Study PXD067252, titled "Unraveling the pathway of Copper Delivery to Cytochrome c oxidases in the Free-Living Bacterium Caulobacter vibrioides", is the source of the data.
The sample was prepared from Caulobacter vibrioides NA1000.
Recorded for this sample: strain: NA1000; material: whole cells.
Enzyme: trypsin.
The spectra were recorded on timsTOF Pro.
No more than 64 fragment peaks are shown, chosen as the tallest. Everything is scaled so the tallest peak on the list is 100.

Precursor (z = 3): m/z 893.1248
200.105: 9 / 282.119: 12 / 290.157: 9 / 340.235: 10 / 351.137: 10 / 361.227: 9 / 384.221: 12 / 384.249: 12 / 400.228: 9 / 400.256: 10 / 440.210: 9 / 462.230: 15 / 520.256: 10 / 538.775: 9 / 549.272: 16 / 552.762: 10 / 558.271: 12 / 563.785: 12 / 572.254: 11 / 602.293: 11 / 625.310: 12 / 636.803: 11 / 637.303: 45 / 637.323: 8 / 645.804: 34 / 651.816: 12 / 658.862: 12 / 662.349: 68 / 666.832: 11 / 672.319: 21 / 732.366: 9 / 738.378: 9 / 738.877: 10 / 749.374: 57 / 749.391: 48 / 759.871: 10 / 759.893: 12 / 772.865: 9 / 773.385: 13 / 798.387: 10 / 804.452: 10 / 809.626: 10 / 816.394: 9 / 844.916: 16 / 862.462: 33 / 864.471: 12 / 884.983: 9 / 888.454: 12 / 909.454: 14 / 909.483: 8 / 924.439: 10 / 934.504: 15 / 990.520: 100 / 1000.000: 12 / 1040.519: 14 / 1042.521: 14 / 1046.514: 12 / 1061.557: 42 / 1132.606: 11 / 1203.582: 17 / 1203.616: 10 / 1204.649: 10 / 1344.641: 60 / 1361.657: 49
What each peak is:
990.52 → y10
662.35 → y6
749.37 → y7
1361.66 → b14
1061.56 → y11
645.80 → b13^2
862.46 → y8
672.32 → b14-H2O^2
1203.58 → b12
549.27 → y5
462.23 → y4
1040.52 → b11
773.39 → b16^2
658.86 → y14^2
282.12 → int. GHS
1132.61 → y12
602.29 → b12^2
636.80 → b13-H2O^2
1203.62 → y13
732.37 → y7-NH3
Match: AAFVAGHSLGEYSALAAAGAISLSDTAR
How sure: 90%
Elemental formula: C117H185N33O39
Calculated mass: 2676.3507 Da
Precursor error: +0.7 ppm
Intensity explained: 48%
Backbone bonds with an ion: 13 of 27
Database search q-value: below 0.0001
Species: Caulobacter vibrioides